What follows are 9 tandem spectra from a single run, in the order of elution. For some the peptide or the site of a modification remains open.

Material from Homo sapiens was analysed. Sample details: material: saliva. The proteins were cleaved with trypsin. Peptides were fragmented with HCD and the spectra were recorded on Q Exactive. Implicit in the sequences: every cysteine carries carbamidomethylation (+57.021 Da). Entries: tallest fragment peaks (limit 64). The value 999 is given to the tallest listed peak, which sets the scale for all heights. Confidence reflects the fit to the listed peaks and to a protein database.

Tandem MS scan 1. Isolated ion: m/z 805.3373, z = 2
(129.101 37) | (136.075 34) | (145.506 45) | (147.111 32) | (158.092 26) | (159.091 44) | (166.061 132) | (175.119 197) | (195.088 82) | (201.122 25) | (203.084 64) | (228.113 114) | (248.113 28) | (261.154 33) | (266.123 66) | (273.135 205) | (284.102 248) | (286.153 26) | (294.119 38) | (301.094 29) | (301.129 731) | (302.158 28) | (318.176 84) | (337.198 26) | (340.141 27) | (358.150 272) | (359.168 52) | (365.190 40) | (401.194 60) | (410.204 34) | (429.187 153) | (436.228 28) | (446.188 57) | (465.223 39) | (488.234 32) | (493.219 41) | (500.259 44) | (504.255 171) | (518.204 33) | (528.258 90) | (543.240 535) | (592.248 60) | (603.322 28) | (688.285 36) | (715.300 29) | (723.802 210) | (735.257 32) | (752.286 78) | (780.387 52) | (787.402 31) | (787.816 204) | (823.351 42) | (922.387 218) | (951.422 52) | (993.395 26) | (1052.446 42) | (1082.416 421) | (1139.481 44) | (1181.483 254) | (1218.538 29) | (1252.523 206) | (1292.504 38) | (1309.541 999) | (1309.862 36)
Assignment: YHGAVCGLCGNMDR (confidence 99%)
Assigned peaks:
- 136.075: immonium Y
- 158.092: y1-17
- 175.119: y1
- 195.088: internal-HG
- 266.123: internal-HGA
- 273.135: a2
- 301.129: b2
- 340.141: b3-18
- 358.150: b3
- 365.190: internal-HGAV
- 401.194: a4
- 429.187: b4
- 500.259: a5
- 518.204: y4-17
- 528.258: b5
- 592.248: y5
- 688.285: b6
- 723.802: y13(2+)
- 735.257: y6-17
- 752.286: y6
- 922.387: y8
- 1082.416: y9
- 1181.483: y10
- 1252.523: y11
- 1292.504: y12-17
- 1309.541: y12

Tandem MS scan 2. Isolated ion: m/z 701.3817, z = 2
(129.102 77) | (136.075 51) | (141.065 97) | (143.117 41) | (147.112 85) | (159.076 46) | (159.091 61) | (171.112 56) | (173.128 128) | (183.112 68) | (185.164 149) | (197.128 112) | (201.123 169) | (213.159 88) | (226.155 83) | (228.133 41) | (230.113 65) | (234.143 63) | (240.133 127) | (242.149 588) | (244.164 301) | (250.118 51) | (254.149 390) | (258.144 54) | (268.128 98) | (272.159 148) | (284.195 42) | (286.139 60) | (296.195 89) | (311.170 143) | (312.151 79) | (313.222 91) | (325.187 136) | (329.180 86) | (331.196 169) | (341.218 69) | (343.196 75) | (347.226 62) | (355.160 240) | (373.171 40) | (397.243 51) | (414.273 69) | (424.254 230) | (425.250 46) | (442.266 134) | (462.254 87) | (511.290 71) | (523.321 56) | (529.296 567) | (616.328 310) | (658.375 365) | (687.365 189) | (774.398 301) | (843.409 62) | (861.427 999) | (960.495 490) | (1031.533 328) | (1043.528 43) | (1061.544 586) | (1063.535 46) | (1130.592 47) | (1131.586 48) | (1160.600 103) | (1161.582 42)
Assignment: KLEAVQ[+0.9840]QELQSK (confidence 15%) / KLEAQ[+0.9840]VQELQSK (confidence 10%) / KLEAQVQ[+0.9840]ELQSK (confidence 10%) / KLEAQVQELQ[+0.9840]SK (confidence 5%)
Assigned peaks, taking the likeliest candidate:
- 129.102: y1-18
- 147.112: y1
- 234.143: y2
- 311.170: internal-LQS-18
- 329.180: internal-LQS
- 414.273: a4
- 424.254: b4-18
- 442.266: b4
- 523.321: b5-18
- 843.409: y7-18
- 861.427: y7
- 960.495: y8
- 1031.533: y9

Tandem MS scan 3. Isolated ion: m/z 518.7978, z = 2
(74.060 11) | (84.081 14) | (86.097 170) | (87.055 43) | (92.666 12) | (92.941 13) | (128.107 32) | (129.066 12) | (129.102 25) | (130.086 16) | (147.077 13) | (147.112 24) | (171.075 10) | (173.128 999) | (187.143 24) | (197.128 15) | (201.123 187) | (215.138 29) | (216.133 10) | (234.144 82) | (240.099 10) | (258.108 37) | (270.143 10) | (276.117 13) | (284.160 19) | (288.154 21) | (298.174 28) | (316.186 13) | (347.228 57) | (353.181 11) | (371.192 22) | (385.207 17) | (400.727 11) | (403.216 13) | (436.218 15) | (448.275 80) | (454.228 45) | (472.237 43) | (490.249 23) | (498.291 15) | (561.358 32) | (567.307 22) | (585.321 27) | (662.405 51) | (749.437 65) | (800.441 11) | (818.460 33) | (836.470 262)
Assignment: SLSSTLTLSK (confidence 99%)
Assigned peaks:
- 74.060: immonium T
- 84.081: immonium K-17
- 86.097: immonium L/I
- 129.102: y1-18
- 130.086: y1-17
- 147.112: y1
- 173.128: a2
- 187.143: internal-TL-28
- 197.128: internal-TL-18
- 201.123: b2
- 215.138: internal-TL
- 216.133: y2-18
- 234.144: y2
- 258.108: internal-SST-18
- 270.143: b3-18
- 276.117: internal-SST
- 288.154: b3
- 298.174: internal-TLT-18
- 316.186: internal-TLT
- 347.228: y3
- 403.216: internal-STLT
- 448.275: y4
- 561.358: y5
- 662.405: y6
- 749.437: y7
- 818.460: y8-18
- 836.470: y8

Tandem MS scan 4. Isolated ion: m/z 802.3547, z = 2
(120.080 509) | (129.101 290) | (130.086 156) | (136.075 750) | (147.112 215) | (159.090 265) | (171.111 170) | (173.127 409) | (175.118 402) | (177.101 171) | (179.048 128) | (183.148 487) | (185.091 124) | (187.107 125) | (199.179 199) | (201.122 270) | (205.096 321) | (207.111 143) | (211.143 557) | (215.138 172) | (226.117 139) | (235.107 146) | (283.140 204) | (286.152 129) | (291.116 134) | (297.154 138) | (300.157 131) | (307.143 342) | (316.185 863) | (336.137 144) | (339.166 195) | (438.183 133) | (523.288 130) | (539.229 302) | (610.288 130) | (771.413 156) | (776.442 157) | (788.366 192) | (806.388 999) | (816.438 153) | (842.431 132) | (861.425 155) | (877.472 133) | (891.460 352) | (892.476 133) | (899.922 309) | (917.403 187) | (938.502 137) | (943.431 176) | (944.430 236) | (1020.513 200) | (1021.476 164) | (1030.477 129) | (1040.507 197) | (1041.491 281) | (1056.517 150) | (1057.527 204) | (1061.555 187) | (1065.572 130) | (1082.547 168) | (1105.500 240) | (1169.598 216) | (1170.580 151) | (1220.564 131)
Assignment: GFMYGNQPGLTMCK (confidence 99%)
Assigned peaks:
- 120.080: immonium F
- 129.101: y1-18
- 130.086: y1-17
- 136.075: immonium Y
- 147.112: y1
- 177.101: a2
- 205.096: b2
- 283.140: internal-QPG
- 307.143: y2
- 336.137: b3
- 438.183: y3
- 539.229: y4
- 806.388: y7
- 1030.477: y9-18
- 1105.500: y10

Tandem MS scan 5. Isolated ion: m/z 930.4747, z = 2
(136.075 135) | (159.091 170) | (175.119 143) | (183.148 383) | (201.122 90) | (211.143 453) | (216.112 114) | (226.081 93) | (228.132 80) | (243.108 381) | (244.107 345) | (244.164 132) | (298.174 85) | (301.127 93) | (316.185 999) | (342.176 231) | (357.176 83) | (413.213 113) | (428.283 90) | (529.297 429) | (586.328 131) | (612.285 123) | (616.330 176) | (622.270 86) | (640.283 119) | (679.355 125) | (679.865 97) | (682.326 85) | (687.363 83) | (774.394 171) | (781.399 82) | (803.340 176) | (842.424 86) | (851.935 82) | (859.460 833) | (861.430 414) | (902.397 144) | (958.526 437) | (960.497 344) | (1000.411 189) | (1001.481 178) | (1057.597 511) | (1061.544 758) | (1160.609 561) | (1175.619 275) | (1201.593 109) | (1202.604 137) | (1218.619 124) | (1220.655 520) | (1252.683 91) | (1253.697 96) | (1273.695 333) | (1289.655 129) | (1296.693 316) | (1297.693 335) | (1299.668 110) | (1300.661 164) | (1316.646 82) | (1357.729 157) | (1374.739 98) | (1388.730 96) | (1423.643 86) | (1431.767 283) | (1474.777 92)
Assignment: SAWGTHYVVPTLASQSR (confidence 90%)
Assigned peaks:
- 136.075: immonium Y
- 159.091: immonium W
- 175.119: y1
- 298.174: internal-VPT
- 529.297: y10(2+)
- 612.285: a6
- 622.270: b6-18
- 640.283: b6
- 679.355: y12(2+)
- 803.340: b7
- 842.424: y8-17
- 859.460: y8
- 958.526: y9
- 1001.481: b9
- 1057.597: y10
- 1220.655: y11
- 1357.729: y12

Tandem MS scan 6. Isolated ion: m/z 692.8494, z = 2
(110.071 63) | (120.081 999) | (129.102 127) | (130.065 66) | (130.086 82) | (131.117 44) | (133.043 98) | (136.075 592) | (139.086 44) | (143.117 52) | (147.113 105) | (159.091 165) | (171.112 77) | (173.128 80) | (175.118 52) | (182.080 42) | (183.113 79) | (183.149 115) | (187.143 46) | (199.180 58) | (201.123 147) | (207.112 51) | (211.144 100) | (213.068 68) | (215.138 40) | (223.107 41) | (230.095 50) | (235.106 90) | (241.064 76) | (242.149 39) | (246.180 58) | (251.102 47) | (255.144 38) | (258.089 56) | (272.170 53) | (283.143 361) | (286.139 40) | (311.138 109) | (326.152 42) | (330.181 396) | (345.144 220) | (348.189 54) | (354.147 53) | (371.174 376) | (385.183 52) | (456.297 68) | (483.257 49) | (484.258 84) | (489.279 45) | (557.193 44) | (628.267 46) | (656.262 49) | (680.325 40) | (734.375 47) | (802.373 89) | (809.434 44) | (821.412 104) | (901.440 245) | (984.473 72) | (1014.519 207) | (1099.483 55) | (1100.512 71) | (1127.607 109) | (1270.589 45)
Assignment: CPLLVD[-18.0106]SEGWVK (confidence 75%) / CPLLVDS[-18.0106]EGWVK (confidence 10%)
Positional isomers that this scan does not fully resolve.
Assigned peaks, taking the likeliest candidate:
- 129.102: y1-18
- 130.086: y1-17
- 133.043: a1
- 147.113: y1
- 159.091: immonium W
- 230.095: a2
- 246.180: y2
- 258.089: b2
- 371.174: b3
- 484.258: b4
- 489.279: y4
- 802.373: y7
- 901.440: y8
- 1014.519: y9
- 1127.607: y10

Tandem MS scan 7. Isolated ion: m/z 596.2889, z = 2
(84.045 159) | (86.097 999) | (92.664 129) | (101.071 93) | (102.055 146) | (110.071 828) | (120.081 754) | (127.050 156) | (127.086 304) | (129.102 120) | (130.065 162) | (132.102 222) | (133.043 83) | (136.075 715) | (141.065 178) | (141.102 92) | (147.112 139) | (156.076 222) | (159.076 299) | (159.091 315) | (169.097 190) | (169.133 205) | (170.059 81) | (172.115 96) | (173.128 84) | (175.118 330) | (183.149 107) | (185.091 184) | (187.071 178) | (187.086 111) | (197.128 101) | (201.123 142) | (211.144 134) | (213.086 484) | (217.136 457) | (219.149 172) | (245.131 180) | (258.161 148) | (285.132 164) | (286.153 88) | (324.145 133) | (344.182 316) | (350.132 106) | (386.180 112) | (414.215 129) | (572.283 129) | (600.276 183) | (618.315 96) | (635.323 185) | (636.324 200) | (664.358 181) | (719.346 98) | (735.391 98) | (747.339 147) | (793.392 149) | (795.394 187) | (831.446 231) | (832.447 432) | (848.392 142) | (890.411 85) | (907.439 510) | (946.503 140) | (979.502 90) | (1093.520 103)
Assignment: GEYIHFTPDL (confidence 65%)
Assigned peaks:
- 84.045: immonium E-18
- 86.097: immonium L/I
- 102.055: immonium E
- 110.071: immonium H
- 120.081: immonium F
- 132.102: y1
- 136.075: immonium Y
- 159.076: a2
- 187.071: b2
- 344.182: y3
- 350.132: b3
- 386.180: internal-HFT
- 414.215: internal-YIH
- 572.283: a5
- 600.276: b5
- 719.346: a6
- 747.339: b6
- 848.392: b7

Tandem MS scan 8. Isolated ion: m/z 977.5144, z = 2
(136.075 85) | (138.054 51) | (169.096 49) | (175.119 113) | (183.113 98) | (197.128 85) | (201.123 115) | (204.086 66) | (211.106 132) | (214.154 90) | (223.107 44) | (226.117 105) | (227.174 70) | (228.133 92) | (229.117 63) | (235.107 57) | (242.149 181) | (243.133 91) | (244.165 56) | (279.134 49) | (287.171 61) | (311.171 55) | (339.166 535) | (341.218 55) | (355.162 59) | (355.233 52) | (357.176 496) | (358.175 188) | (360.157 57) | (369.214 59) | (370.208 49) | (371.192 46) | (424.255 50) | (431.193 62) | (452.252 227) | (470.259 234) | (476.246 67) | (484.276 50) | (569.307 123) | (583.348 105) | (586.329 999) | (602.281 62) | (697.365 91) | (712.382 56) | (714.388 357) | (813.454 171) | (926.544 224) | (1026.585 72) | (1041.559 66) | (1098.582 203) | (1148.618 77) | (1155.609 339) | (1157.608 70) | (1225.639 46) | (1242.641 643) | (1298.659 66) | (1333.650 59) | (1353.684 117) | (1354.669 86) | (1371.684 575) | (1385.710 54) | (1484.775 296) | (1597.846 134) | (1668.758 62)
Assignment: unidentified

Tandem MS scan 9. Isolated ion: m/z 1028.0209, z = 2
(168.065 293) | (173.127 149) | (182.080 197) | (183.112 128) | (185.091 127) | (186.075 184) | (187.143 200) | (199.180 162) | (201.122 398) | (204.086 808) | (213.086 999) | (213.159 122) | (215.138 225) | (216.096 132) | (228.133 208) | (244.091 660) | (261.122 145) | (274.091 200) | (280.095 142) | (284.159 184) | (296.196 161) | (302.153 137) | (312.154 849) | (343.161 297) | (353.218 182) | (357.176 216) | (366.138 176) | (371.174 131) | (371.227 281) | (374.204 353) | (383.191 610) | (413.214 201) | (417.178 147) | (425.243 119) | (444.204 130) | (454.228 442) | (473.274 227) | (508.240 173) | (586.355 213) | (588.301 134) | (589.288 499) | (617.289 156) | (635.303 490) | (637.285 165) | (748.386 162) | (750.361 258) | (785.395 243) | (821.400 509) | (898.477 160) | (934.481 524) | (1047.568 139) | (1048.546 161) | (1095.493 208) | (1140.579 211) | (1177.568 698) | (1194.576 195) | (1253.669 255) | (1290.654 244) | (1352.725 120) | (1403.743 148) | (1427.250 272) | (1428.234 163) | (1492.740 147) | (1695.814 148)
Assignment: NEVTYDPYLVLIPDVAAY (confidence 90%)
Assigned peaks:
- 182.080: y1
- 216.096: a2
- 244.091: b2
- 343.161: b3
- 444.204: b4
- 617.289: y6-18
- 635.303: y6
- 748.386: y7
- 1095.493: b9
- 1194.576: b10